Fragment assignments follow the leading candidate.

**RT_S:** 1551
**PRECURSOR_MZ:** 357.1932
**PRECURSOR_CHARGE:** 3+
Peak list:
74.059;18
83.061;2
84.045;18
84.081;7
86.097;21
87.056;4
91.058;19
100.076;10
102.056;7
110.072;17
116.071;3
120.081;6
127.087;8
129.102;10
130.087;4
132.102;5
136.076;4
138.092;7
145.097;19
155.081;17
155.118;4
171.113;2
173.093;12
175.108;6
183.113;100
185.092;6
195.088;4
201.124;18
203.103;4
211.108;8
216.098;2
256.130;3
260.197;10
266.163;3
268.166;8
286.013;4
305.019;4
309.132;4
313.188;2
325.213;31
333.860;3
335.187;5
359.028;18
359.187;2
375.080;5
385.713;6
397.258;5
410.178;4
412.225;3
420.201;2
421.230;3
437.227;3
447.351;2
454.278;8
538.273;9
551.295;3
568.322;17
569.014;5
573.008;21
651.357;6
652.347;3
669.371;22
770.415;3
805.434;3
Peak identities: 132.102 is y1, 260.197 is y2, 397.258 is y3, 454.278 is y4, 568.322 is y5, 669.371 is y6, 335.187 is y6²⁺, 770.415 is y7, 385.713 is y7²⁺, 421.230 is y8²⁺, 551.295 is y5-NH3, 651.357 is y6-H2O, 652.347 is y6-NH3, 412.225 is y8-H2O²⁺, 211.108 is b2-H2O, 102.056 is a1, 201.124 is a2, 309.132 is internal NGH, 410.178 is internal TNGH, 437.227 is internal NGHK, 74.059 is imm T, 84.045 is imm E-H2O, 84.081 is imm K-NH3, 86.097 is imm L/I, 87.056 is imm N, 110.072 is imm H
Leading candidate: EVATTNGHKL
Certainty: 0.99
Formula: C45H76N14O16; Calculated monoisotopic mass: 1068.5564 Da; Explained intensity: 38%; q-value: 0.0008; Protein: E3 ubiquitin-protein ligase HACE1 (HACE1, Q8IYU2); Residues: 297-306; Organism: Homo sapiens; Measured neutral mass: 1068.558 Da; Stretches of unproven order: E1-V2

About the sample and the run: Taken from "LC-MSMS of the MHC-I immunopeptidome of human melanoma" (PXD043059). The analysed material came from Homo sapiens. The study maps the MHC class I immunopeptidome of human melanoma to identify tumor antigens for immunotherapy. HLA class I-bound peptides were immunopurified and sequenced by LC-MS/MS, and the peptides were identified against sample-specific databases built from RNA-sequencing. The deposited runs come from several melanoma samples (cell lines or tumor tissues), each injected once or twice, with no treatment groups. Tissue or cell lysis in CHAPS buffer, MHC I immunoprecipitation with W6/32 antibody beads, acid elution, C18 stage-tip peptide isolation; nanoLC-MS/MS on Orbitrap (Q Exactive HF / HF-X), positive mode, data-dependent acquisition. Experimental condition: extract: MHC class I immunoprecipitated peptides. There was no protease digestion in this experiment.